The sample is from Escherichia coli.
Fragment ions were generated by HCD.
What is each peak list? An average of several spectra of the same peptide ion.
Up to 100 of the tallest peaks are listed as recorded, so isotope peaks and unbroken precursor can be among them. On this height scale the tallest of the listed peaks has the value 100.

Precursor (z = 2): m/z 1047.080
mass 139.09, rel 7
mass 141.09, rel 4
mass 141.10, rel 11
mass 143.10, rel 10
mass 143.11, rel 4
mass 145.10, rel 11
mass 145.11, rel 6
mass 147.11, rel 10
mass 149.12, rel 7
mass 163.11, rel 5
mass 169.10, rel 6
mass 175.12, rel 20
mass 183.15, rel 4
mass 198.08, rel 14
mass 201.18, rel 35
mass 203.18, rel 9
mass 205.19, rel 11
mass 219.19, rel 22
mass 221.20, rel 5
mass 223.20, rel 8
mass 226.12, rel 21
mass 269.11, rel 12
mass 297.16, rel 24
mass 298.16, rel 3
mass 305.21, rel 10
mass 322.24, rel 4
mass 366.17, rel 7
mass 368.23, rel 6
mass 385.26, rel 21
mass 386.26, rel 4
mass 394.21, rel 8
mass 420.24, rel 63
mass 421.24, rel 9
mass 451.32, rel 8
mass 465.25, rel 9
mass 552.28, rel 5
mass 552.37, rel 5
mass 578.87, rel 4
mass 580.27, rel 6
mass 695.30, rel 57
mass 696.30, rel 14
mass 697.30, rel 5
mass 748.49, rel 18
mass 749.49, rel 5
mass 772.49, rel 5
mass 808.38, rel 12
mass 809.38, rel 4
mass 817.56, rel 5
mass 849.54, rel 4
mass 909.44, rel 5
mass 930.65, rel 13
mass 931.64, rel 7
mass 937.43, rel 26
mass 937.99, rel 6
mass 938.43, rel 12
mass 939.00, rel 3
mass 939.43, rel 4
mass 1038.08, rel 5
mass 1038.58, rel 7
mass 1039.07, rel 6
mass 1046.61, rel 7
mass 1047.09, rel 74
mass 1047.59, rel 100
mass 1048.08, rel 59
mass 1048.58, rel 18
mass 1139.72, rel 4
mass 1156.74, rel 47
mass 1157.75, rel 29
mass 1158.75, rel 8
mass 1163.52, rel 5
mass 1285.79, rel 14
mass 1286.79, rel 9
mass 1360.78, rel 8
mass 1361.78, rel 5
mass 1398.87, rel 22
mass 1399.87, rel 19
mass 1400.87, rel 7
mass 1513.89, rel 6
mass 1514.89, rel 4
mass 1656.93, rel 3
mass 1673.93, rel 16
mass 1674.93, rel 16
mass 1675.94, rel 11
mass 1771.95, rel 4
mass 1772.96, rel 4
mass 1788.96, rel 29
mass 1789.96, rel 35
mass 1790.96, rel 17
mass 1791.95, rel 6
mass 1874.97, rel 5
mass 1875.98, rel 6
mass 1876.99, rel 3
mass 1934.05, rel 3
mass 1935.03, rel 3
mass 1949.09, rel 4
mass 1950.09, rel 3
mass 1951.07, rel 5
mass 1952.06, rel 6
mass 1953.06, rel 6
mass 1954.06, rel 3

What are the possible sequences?
(itraq8)-DC(cam)DIEPELK(itraq8)PIR
Assignment confidence: 99%
Also possible: none found

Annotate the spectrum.
  1047.59 parent^2+ 13C
  1047.09 parent^2+
  420.24 b1
  1048.08 parent^2+ 13C2
  695.30 b3
  1156.74 y7
  1789.96 b10-NH3 13C
  1788.96 b10-NH3
  1157.75 y7 13C
  937.43 b5
  1398.87 y9
  385.26 y3
  175.12 y1
  1399.87 y9 13C
  1048.58 parent^2+ 13C3
  1790.96 b10-NH3 13C2
  1674.93 y11 13C
  1673.93 y11
  696.30 b3 13C
  1285.79 y8
  930.65 y5
  938.43 b5 13C
  808.38 b4
  1675.94 y11 13C2
  305.21 tag ion
  421.24 b1 13C
  1286.79 y8 13C
  1158.75 y7 13C2
  1400.87 y9 13C2
  1038.58 parent-NH3^2+
  931.64 y5 13C
  580.27 b2
  368.23 y3-NH3
  1791.95 b10-NH3 13C3
  1039.07 parent-NH3^2+ 13C
  1513.89 y10
  817.56 y4
  909.44 a5
  1163.52 b7
  697.30 b3 13C2
  1038.08 parent-H2O^2+
  552.28 a2
  772.49 internal PELK(itraq8)
  386.26 y3 13C
  1514.89 y10 13C
  809.38 b4 13C
  939.43 b5 13C2
  578.87 y7^2+
  1139.72 y7-NH3
  1656.93 y11-NH3

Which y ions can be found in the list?
y1, y3, y4, y5, y7, y8, y9, y10 and y11.

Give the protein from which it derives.
Peptidase T (pepT, P29745), residues 342 to 353.

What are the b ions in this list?
b1, b2, b3, b4, b5 and b7.

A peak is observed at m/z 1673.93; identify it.
m/z 1673.93 is identified as y11, representing the last 11 residues (CDIEPELKPIR), charge 1+.